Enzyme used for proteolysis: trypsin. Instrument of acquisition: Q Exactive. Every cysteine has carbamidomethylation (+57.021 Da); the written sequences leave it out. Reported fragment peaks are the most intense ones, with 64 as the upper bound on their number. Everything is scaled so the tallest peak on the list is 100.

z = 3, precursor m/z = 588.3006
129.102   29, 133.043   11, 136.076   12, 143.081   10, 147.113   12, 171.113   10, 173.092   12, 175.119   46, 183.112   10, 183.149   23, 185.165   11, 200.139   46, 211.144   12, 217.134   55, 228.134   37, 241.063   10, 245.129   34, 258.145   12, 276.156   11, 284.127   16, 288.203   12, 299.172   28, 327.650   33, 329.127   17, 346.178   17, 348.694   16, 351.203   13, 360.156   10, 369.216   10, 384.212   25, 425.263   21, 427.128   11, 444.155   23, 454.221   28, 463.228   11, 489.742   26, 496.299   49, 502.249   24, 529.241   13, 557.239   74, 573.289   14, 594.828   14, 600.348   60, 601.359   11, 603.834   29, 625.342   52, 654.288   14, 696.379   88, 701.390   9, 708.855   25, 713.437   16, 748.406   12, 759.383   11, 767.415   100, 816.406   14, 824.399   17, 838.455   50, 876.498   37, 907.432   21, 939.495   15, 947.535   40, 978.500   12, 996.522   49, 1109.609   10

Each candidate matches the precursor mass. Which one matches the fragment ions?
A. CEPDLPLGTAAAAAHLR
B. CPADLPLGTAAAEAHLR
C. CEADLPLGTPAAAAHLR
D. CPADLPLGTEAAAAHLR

Choose B, CPADLPLGTAAAEAHLR. Totals of matched b and y ions: 4 for A, 19 for B, 4 for C and 14 for D.

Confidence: 0.98
What each peak is: [(767.415, "y(7)"), (696.379, "y(6)"), (557.239, "b(5)"), (625.342, "y(5)"), (838.455, "y(8)"), (496.299, "y(4)"), (996.522, "y(10)"), (175.119, "y(1)"), (603.834, "y(12)++"), (384.212, "y(7)++"), (183.149, "internal LP-CO"), (444.155, "b(4)"), (907.432, "b(9)-H2O"), (425.263, "y(3)"), (824.399, "b(8)"), (329.127, "b(3)"), (348.694, "y(6)++"), (284.127, "internal PAD"), (939.495, "y(9)"), (594.828, "y(12)-H2O++"), (654.288, "b(6)"), (529.241, "a(5)"), (288.203, "y(2)"), (211.144, "internal LP"), (173.092, "internal TA"), (133.043, "a(1)"), (171.113, "internal LG"), (369.216, "internal PLGT"), (1109.609, "y(11)"), (143.081, "internal AA")]
Likely co-fragmented peptide: NLAYLPAGVTR (2+, m/z 587.83): b(2) 228.134, b(3) 299.172, y(6) 600.348, y(8) 876.498, y(9) 947.535